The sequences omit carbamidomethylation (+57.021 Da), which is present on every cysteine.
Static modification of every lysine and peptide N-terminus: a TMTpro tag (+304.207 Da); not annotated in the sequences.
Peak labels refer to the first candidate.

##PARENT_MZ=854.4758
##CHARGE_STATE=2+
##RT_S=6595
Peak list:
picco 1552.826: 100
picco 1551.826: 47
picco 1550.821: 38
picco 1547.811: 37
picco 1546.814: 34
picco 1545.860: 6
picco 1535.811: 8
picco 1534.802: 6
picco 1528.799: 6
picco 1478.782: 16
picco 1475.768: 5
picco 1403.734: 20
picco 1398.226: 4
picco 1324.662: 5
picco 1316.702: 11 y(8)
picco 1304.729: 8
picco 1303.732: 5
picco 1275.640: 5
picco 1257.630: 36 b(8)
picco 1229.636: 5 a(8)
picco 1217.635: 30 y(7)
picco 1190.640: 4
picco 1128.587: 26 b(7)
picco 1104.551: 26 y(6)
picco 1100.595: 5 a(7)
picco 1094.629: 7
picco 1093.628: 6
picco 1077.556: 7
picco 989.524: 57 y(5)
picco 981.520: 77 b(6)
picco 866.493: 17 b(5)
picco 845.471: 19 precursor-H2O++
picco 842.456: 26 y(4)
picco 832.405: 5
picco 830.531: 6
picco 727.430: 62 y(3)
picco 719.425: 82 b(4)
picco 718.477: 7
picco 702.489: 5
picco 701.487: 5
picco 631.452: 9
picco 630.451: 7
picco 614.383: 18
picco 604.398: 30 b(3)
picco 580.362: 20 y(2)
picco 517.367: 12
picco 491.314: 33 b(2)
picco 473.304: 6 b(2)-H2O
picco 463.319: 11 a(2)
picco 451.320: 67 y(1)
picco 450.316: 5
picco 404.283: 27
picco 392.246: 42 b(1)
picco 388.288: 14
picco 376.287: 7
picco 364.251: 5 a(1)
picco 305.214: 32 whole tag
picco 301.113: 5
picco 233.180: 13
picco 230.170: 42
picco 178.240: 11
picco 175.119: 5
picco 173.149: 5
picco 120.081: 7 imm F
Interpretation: SVLDFDFEK - firm
Modifications: only the fixed ones
Calculated mass: 1706.9376 Da
Share of listed intensity explained: 56%
Cleavages seen: 8 of 8
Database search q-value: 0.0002
Source protein: Ubiquitin carboxyl-terminal hydrolase 39 (USP39, Q53GS9)
Taxon: Homo sapiens
Measured neutral mass: 1706.937 Da

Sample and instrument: The sample is from Homo sapiens. Sample conditions: strain: GSC456; material: glioblastoma stem cells; health: glioblastoma; fraction: 04. Proteolysis: trypsin. The mass spectrometer used was Orbitrap Fusion Lumos, with HCD as the fragmentation method.